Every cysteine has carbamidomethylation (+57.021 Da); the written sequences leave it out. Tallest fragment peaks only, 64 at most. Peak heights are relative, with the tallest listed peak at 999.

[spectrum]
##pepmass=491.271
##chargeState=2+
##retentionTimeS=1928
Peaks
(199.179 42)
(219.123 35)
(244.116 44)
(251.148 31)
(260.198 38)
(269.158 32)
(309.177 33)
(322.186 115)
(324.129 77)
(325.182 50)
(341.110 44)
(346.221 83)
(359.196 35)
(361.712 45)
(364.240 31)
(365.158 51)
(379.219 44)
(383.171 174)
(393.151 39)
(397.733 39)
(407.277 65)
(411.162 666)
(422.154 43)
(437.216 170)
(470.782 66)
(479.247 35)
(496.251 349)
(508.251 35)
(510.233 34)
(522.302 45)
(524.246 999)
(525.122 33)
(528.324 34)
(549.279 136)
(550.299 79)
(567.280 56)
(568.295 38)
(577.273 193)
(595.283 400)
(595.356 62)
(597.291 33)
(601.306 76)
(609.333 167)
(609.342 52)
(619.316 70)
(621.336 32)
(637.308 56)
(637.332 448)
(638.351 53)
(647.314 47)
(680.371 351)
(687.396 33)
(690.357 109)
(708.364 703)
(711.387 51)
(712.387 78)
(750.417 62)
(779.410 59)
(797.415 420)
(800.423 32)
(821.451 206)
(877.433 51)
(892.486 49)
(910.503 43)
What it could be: {"ALSDAHLIAA": "95%", "ALSDHALIAA": "5%"}
The order of two neighbouring residues is in doubt.
Chemical formula: C43H72N12O14 | Monoisotopic mass: 980.5291 Da | Matched intensity: 46% | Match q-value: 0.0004 | Protein match: Acetyltransferase (CCNA_01531, A0A0H3C9M8) | Precursor neutral mass: 980.527 Da
Matched peaks for the first candidate: 595.356 (y6) | 797.415 (y8) | 910.503 (y9) | 595.283 (b6) | 708.364 (b7) | 821.451 (b8) | 892.486 (b9) | 779.410 (y8-H2O) | 577.273 (b6-H2O) | 690.357 (b7-H2O) | 680.371 (a7) | 322.186 (internal AHL) | 324.129 (internal DAH) | 411.162 (internal SDAH) | 437.216 (internal DAHL)

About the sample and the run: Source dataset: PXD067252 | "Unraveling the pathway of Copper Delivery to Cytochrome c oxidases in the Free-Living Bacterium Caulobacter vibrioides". Organism: Caulobacter vibrioides NA1000. Proteins were subjected to digestion with trypsin. Instrument used: timsTOF Pro.